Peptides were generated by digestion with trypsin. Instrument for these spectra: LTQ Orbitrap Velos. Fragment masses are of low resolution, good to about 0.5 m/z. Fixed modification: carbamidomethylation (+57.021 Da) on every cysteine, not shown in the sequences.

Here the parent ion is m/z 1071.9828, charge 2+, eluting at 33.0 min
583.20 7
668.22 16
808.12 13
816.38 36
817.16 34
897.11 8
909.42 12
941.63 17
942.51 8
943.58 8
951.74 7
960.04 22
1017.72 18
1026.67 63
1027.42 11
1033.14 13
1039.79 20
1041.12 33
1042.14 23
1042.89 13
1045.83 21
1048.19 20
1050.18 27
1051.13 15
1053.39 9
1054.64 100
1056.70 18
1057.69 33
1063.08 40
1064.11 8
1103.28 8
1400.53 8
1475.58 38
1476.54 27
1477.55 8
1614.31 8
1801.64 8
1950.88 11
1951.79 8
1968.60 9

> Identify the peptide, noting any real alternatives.
SHTGERPFQCSLCSYASR (99%)

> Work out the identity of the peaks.
583.20  y5
668.22  b6
816.38  y13^2+
897.11  b15-H2O^2+
909.42  y15^2+
941.63  b16^2+
943.58  y8
960.04  y16^2+
1063.08  precursor-H2O^2+
1103.28  y9
1400.53  b12
1475.58  y12
1476.54  y12 13C
1950.88  b17-H2O
1968.60  b17

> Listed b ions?
b6, b12, b16 and b17.

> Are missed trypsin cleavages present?
No, none.